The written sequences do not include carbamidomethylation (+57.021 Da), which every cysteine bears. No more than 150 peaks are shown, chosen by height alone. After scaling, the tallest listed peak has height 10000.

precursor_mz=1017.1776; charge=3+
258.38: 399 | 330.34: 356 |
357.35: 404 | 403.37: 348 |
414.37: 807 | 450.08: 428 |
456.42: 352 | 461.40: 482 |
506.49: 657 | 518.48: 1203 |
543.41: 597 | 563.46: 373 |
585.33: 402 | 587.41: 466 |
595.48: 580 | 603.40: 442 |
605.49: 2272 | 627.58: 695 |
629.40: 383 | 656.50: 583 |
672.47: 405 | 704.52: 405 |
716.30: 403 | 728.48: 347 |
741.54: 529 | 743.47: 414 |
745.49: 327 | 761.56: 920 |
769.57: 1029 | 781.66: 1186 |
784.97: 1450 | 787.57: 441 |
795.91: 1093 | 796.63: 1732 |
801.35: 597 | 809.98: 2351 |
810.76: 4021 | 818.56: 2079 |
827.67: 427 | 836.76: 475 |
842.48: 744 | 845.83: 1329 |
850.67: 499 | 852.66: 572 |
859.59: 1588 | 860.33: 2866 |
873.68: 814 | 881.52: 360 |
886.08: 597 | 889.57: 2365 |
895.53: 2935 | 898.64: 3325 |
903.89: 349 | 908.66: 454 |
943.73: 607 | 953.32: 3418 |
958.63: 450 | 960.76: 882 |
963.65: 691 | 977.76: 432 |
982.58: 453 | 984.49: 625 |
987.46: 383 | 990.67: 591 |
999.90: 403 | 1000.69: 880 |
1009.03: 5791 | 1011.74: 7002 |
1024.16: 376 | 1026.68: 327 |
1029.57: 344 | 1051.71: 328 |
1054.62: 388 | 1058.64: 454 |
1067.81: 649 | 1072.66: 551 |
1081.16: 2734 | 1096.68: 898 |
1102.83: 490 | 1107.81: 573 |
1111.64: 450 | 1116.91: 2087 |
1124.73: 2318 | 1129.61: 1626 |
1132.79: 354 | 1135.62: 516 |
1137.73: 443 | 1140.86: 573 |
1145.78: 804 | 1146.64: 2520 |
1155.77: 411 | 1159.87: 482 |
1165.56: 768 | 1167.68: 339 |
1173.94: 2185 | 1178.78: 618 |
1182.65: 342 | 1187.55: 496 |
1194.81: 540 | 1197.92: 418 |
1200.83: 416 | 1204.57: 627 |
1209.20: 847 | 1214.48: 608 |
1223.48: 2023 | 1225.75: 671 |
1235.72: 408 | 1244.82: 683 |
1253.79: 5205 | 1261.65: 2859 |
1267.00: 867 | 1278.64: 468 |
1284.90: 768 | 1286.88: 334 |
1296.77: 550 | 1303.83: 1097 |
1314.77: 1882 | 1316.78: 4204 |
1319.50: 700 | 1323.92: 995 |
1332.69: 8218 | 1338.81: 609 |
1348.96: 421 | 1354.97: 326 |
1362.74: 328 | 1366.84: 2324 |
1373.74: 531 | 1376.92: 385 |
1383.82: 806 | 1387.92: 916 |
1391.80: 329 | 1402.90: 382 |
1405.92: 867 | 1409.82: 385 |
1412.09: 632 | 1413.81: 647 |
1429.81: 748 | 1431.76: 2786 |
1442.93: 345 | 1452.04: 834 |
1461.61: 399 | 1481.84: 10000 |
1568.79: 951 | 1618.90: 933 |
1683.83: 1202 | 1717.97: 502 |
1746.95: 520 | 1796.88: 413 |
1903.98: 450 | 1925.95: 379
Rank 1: ARADELLELLEIDHVADQEAGGVSGGQEK (0.99)
Formula: C128H209N37O49
Precursor error: +3.6 ppm
Explained intensity: 49%
Precursor neutral mass: 3048.511 Da
Marked peaks: [(461.40, "y_4"), (518.48, "y_5"), (605.49, "y_6"), (704.52, "y_7"), (761.56, "y_8"), (818.56, "y_9"), (889.57, "y_10"), (1146.64, "y_12"), (1261.65, "y_13"), (1332.69, "y_14"), (1431.76, "y_15"), (1568.79, "y_16"), (784.97, "y_16²⁺"), (1683.83, "y_17"), (842.48, "y_17²⁺"), (1796.88, "y_18"), (1925.95, "y_19"), (963.65, "y_19²⁺"), (414.37, "b_4"), (543.41, "b_5"), (656.50, "b_6"), (769.57, "b_7"), (898.64, "b_8"), (1124.73, "b_10"), (1253.79, "b_11"), (1366.84, "b_12"), (1481.84, "b_13"), (1618.90, "b_14"), (809.98, "b_14²⁺"), (1717.97, "b_15"), (859.59, "b_15²⁺"), (1903.98, "b_17"), (1081.16, "b_19²⁺"), (1116.91, "b_20²⁺"), (1173.94, "b_22²⁺"), (1223.48, "b_23²⁺"), (1267.00, "b_24²⁺"), (1323.92, "b_26²⁺"), (1387.92, "b_27²⁺"), (587.41, "y_6-H2O"), (743.47, "y_8-H2O"), (1129.61, "y_12-NH3"), (1413.81, "y_15-H2O"), (881.52, "b_8-NH3"), (1235.72, "b_11-H2O"), (1314.77, "b_26-H2O²⁺ or y_14-H2O")]

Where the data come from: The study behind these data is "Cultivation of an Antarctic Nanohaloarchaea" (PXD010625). Sample details: run type: fraction series; organism: Candidatus Nanohaloarchaeum antarcticus with Halorubrum lacusprofundi (enrichment co-culture); material: cells (whole cell protein extract); extract: SDS-PAGE gel slice, in-gel trypsin digest; fraction: gel slice 52-95 kDa. Cleaved with trypsin. Spectrometer: Orbitrap Fusion Lumos. MS2 resolution: low (0.5 m/z tolerance).